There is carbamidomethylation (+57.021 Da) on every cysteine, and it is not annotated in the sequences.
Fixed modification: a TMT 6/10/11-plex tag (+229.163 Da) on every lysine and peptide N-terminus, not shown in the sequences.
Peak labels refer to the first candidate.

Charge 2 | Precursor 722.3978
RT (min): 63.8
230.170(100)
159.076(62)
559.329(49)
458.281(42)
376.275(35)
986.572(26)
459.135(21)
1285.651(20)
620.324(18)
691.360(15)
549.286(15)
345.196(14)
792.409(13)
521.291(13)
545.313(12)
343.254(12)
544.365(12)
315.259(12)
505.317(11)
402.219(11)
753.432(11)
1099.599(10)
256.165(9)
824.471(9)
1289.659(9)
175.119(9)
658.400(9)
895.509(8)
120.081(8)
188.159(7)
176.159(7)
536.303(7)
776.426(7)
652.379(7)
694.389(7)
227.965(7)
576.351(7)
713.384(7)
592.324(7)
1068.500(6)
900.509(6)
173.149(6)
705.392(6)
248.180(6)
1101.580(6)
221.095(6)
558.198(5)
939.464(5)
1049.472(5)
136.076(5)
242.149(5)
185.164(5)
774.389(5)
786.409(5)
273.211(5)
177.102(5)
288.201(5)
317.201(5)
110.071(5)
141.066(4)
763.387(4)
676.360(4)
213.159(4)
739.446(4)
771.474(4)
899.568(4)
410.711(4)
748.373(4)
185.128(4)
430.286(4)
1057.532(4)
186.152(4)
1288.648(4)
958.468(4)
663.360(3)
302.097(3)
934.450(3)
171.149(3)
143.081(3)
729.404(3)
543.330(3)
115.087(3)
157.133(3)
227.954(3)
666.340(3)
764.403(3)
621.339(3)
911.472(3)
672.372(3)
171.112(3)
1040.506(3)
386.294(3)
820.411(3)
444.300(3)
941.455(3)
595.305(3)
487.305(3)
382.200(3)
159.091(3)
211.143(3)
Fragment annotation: F immonium 120.081, intact tag 230.170, a1+ 317.201, b1+ 345.196, y1+ 376.275, b2+ 402.219, y2-H2O+ 487.305, y2+ 505.317, a3+ 521.291, b3+ 549.286, a4+ 592.324, b4+ 620.324, y3+ 652.379, b5+ 691.360, precursor-H2O++ 713.384, y4+ 753.432, b6-H2O+ 774.389, b6+ 792.409, y5+ 824.471, y6+ 895.509, y8+ 1099.599
Putative peptide: DGFAATFEK
Probability correct: 99%
Could also be: none close
Modifications: only the fixed ones; Formula: C61[13C]8H104N12[15N]2O19; Calculated monoisotopic mass: 1442.7811 Da; Error: -0.1 ppm; Matched intensity: 35%; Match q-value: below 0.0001; Measured neutral mass: 1442.781 Da

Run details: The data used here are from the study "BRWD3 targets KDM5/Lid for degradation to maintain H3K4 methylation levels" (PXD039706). In terms of species, the sample is from Drosophila melanogaster. Sample conditions: material: embryos; time: 18-24 h after egg laying; extract: anti-HA immunoprecipitation; mixed conditions: BRWD3-HA IP and Oregon-R control IP, 3 replicates each. enzyme=trypsin. Acquired on Orbitrap Fusion with HCD.